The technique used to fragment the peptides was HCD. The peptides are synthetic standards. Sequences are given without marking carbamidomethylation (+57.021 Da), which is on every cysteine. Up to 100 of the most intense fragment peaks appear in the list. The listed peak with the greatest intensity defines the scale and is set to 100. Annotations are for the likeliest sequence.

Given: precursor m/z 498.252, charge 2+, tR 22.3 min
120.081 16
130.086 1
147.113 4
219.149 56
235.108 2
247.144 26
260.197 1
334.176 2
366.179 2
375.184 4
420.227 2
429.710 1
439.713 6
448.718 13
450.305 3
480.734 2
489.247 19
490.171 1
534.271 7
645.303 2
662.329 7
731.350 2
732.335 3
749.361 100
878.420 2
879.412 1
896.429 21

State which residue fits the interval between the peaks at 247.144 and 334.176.
Observed difference: 87.032. Matching residue: serine (S). Residue mass: 87.032.

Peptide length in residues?
8 residues in total.

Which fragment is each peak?
y1 (147.113) | y2 (260.197) | y3 (420.227) | y4 (534.271) | y5 (662.329) | y6 (749.361) | y6++ (375.184) | y7 (896.429) | y7++ (448.718) | b2 (247.144) | b3 (334.176) | y1-NH3 (130.086) | y5-NH3 (645.303) | y6-H2O (731.350) | y6-NH3 (732.335) | y6-H2O++ (366.179) | y7-H2O (878.420) | y7-H2O++ (439.713) | a2 (219.149) | p-H2O++ (489.247) | internal FS (235.108) | internal SQNC (490.171) | F immonium (120.081)

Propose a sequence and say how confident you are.
  VFSQNCIK 99%

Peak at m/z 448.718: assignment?
That peak, m/z 448.718, is y7++: the last 7 residues (FSQNCIK), charge 2+.

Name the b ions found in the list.
b2 and b3.

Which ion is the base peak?
The ion y6 gives the peak at m/z 749.361; it corresponds to the last 6 residues (SQNCIK), charge 1+.